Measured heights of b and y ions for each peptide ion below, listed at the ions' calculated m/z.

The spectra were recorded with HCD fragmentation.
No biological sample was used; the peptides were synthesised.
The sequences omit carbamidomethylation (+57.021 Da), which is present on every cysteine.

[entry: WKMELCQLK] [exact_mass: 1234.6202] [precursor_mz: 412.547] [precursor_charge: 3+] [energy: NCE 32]
# m/z (Th),height,Ion
147.113,0.480,y1
158.094,0.010,b2^2
260.197,0.360,y2
274.647,0.060,y4^2
288.136,0.030,b4^2
315.182,0.080,b2
331.189,0.040,y5^2
344.678,0.020,b5^2
388.255,0.190,y3
424.693,0.030,b6^2
446.222,0.090,b3
525.278,0.240,y8^2
548.286,1.000,y4
575.265,0.110,b4
661.370,0.280,y5
688.349,0.020,b5
790.413,0.380,y6
921.453,0.270,y7

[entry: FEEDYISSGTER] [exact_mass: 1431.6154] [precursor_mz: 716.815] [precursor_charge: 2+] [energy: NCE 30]
# m/z (Th),height,Ion
175.119,0.060,y1
277.118,0.530,b2
304.162,0.020,y2
405.209,0.020,y3
406.161,0.100,b3
462.231,0.100,y4
521.188,0.140,b4
549.263,0.200,y5
636.295,1.000,y6
684.251,0.080,b5
749.379,0.600,y7
797.335,0.020,b6
912.442,0.360,y8
1027.469,0.370,y9
1156.512,0.560,y10
1285.554,0.060,y11

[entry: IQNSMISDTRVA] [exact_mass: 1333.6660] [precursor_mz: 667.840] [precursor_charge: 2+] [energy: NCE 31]
# m/z (Th),height,Ion
242.150,0.580,b2
345.224,0.020,y3
356.193,0.090,b3
443.225,0.060,b4
446.272,0.510,y4
561.299,0.100,y5
574.265,0.070,b5
611.298,0.040,y11^2
648.331,0.580,y6
687.349,0.030,b6
761.415,0.470,y7
892.456,0.280,y8
979.488,0.320,y9
1093.531,1.000,y10
1221.589,0.050,y11

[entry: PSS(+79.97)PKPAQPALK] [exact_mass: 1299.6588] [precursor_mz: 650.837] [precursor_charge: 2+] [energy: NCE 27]
# m/z (Th),height,Ion
147.113,0.340,y1
260.197,0.240,y2
352.090,0.450,b3
428.287,0.630,y4
485.723,0.260,b9^2
521.242,0.530,b10^2
558.794,0.240,y10^2
577.238,0.300,b5
577.784,0.100,b11^2
724.435,1.000,y7
873.387,0.440,b8
949.583,0.570,y9
1041.476,0.310,b10
1154.561,0.220,b11

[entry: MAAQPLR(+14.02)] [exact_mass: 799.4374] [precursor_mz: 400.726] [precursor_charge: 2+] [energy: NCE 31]
# m/z (Th),height,Ion
189.135,0.530,y1
203.085,0.480,b2
274.122,0.160,b3
302.219,0.030,y2
399.271,1.000,y3
527.330,0.250,y4
598.367,0.880,y5
669.404,0.640,y6

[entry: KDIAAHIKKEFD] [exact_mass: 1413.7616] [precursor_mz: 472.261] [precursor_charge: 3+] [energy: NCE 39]
# m/z (Th),height,Ion
134.045,0.823,y1
244.129,0.353,b2
281.113,1.000,y2
318.677,0.118,b6^2
357.213,0.412,b3
428.250,0.235,b4
439.266,0.059,b8^2
458.748,0.765,y7^2
494.267,0.294,y8^2
499.287,0.471,b5
529.785,0.529,y9^2
538.251,0.882,y4
586.327,0.294,y10^2
636.346,0.353,b6
643.841,0.294,y11^2
666.346,1.000,y5
749.430,0.176,b7
779.430,0.588,y6
877.525,0.059,b8
916.489,0.235,y7
987.526,0.118,y8
1058.563,0.118,y9

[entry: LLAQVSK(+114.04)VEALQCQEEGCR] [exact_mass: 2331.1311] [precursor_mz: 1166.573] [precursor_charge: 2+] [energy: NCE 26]
# m/z (Th),height,Ion
175.119,0.070,y1
392.171,0.220,y3
426.271,0.260,b4
521.214,0.150,y4
525.340,0.350,b5
612.372,0.140,b6
650.256,0.110,y5
778.315,0.120,y6
854.509,0.350,b7
904.407,0.200,y14^2
938.345,0.410,y7
953.578,0.670,b8
953.941,0.260,y15^2
1017.970,0.200,y16^2
1053.489,0.610,y17^2
1066.404,0.860,y8
1082.620,0.360,b9
1110.031,0.280,y18^2
1153.658,0.370,b10
1179.488,0.550,y9
1250.525,0.650,y10
1266.742,0.410,b11
1379.568,1.000,y11
1394.800,0.130,b12
1478.636,0.630,y12
1720.774,0.090,y13

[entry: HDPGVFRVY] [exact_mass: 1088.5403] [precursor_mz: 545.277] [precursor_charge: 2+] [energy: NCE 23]
# m/z (Th),height,Ion
253.093,1.000,b2
419.235,0.020,y7^2
454.741,0.030,b8^2
476.748,0.030,y8^2
506.236,0.010,b5
584.319,0.020,y4
740.409,0.010,y6
837.462,0.760,y7
952.489,0.070,y8